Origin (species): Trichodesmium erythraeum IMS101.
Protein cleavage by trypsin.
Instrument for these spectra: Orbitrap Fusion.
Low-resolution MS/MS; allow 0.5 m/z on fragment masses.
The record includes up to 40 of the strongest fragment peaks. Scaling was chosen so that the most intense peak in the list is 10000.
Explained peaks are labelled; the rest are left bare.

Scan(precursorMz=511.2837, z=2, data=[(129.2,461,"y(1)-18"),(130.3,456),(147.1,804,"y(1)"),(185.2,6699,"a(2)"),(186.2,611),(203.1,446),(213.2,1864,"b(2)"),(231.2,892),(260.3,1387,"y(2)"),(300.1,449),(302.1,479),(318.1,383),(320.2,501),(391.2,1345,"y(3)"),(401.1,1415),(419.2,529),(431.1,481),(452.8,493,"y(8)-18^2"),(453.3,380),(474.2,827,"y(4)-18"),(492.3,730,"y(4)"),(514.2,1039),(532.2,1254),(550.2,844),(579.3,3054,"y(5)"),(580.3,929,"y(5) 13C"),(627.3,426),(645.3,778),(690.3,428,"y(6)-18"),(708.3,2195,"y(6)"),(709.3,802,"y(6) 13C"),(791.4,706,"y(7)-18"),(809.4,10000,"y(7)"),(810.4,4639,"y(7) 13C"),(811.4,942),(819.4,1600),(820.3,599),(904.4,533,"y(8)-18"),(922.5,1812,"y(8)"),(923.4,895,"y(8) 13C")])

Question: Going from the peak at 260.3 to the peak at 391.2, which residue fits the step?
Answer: The peaks are 130.9 apart, matching methionine (M) with residue mass 131.0.

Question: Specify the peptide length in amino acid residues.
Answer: 9 residues long.

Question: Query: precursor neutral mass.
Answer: It is 1020.553 Da, since (m/z − 1.00728) × 2 gives that value.

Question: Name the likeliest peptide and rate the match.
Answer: VLTESTMLK
Posterior probability: 99%

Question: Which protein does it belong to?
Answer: Redoxin (Tery_3842, Q10XZ0), residues 2 to 10.